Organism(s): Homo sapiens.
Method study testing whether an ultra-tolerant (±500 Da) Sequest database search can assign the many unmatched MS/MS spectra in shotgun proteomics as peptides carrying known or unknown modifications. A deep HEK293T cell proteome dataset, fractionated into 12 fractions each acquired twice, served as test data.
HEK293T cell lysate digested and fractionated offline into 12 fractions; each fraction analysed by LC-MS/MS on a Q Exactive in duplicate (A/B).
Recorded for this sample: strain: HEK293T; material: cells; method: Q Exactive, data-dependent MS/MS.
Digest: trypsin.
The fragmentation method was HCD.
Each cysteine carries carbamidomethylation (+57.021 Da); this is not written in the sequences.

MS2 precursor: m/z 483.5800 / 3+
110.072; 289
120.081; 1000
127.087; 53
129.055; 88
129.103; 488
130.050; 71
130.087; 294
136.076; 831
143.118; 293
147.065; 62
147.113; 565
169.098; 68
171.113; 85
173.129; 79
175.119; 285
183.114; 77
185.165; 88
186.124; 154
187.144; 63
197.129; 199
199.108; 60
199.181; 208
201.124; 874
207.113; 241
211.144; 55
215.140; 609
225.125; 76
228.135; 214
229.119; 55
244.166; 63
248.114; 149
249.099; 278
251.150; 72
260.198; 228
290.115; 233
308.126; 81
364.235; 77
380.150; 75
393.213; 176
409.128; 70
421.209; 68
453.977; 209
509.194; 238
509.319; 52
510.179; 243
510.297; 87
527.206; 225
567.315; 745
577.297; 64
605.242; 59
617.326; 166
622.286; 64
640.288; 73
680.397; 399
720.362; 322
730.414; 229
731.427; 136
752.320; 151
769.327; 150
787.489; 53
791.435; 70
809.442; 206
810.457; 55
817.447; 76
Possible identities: {"QHCTLELGSYIK": "99%"}
Modified residues: only the fixed ones | Elemental formula: C63H101N17O20S | Calculated mass: 1447.7129 Da | Precursor error: +3.6 ppm | Intensity explained: 46% | Source protein: CTD nuclear envelope phosphatase 1 (CTDNEP1, O95476) | Protein positions: 159-170 | Protein's organism: Homo sapiens | Residues the ladder does not order: Q1-T4, S9-Y10
Assigned peaks: 147.113 y1 +K, 260.198 y2 +I, 510.297 y4 +SY, 567.315 y5 +G, 680.397 y6 +L, 809.442 y7 +E, 527.206 b4, 640.288 b5 +L, 769.327 b6 +E, 129.103 y1-H2O, 130.087 y1-NH3, 791.435 y7-H2O, 248.114 b2-H2O, 249.099 b2-NH3, 409.128 b3-NH3, 509.194 b4-H2O, 510.179 b4-NH3, 290.115 internal GSY-H2O, 308.126 internal GSY, 421.209 internal LGSY, 110.072 Imm-H, 136.076 Imm-Y